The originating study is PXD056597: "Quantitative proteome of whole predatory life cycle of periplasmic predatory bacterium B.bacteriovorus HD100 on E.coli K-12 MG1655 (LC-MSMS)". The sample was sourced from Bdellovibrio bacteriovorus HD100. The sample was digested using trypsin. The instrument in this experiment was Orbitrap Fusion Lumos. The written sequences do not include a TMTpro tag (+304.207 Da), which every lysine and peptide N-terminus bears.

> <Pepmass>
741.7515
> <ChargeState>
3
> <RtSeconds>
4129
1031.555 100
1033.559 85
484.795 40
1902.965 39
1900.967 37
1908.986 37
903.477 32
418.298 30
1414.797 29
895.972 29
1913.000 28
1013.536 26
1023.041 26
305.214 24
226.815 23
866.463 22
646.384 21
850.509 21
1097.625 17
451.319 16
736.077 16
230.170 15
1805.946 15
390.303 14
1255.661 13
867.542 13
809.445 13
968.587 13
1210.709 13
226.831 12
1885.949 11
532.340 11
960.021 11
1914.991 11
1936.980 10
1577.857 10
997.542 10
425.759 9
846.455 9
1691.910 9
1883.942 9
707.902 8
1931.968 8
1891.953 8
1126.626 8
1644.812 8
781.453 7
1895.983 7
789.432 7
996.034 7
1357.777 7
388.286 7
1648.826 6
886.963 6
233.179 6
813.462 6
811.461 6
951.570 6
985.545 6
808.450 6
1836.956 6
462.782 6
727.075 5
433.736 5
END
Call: INNYGFIETPYRK [0.99]
PTMs: only the fixed ones
Monoisotopic mass: 2222.2345 Da
Explained intensity: 45%
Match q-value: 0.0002
From protein: DNA-directed RNA polymerase subunit beta (rpoB, Q6MJ09)
Residues: 604-616
Organism: Bdellovibrio bacteriovorus
Precursor neutral mass: 2222.233 Da
Residues the ladder does not order: P10-R12
Peaks accounted for: 484.795 [y_5++], 903.477 [y_12++], 418.298 [b_1], 1414.797 [y_9], 1013.536 [b_6], 305.214 [whole tag], 866.463 [b_5], 646.384 [b_3], 850.509 [y_4-NH3], 1097.625 [y_6], 451.319 [y_1], 736.077 [p-NH3+++], 1805.946 [y_12], 390.303 [a_1], 1255.661 [b_8], 867.542 [y_4], 809.445 [b_4], 968.587 [y_5], 1210.709 [y_7], 532.340 [b_2], 1577.857 [y_10], 425.759 [y_4-NH3++], 846.455 [y_11++], 1691.910 [y_11], 707.902 [y_9++], 1126.626 [b_7], 781.453 [a_4], 789.432 [y_10++], 1357.777 [y_8], 886.963 [b_12++], 985.545 [a_6]